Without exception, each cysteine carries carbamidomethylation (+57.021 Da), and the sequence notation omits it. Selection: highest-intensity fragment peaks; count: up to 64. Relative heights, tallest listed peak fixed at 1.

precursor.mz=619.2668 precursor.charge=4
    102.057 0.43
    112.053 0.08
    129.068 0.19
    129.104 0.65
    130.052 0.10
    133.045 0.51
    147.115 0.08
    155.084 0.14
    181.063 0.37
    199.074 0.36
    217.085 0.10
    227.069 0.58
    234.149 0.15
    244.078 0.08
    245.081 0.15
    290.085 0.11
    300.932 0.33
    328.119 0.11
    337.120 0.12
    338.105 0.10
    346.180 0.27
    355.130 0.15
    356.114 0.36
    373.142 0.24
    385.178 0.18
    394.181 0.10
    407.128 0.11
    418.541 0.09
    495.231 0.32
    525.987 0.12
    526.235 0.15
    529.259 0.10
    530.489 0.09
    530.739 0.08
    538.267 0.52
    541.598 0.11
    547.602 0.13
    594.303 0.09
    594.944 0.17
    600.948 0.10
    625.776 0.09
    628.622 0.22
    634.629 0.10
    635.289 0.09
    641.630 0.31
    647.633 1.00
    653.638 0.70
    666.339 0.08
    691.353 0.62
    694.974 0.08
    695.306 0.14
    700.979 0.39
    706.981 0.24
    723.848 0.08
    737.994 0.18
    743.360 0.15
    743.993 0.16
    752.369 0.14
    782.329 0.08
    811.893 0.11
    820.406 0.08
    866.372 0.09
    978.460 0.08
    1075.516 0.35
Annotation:
147.12 → y(1)+ +K
234.15 → y(2)+ +S
394.18 → y(3)+ +C
495.23 → y(4)+ +T
594.30 → y(5)+ +V
691.35 → y(6)+ +P
346.18 → y(6)++
820.41 → y(7)+ +E
978.46 → y(9)+ +GT
1075.52 → y(10)+ +P
538.27 → y(10)++
666.34 → y(13)++ +GAK
743.36 → y(15)++ +GN(-nh3)
811.89 → y(16)++ +H
541.60 → y(16)+++
594.94 → y(17)+++ +C
628.62 → y(18)+++ +T
647.63 → y(19)+++ +G
700.98 → y(20)+++ +C
525.99 → y(20)++++
743.99 → y(21)+++ +E
782.33 → y(22)+++ +D
245.08 → b(2)+ +ED
129.10 → y(1)-H2O+
529.26 → y(10)-H2O++
227.07 → b(2)-H2O+
356.11 → b(3)-H2O+
102.06 → a(1)+
217.09 → a(2)+
129.07 → GA internal
155.08 → PG internal
290.09 → EC internal
385.18 → PGTE internal
133.05 → imm(C(cam))
526.24 → y(20)++++ isotope
Match: EDECGTCHGN(-nh3)GAKPGTEPVTCSK, 0.70 or anything else, 0.30

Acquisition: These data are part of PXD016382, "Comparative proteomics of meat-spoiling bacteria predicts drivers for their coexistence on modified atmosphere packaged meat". Sample details: material: bacterial cells; medium: meat simulation medium; time: exponential growth phase. Proteolysis: trypsin. The instrument in this experiment was Q Exactive HF-X; ions were fragmented by HCD.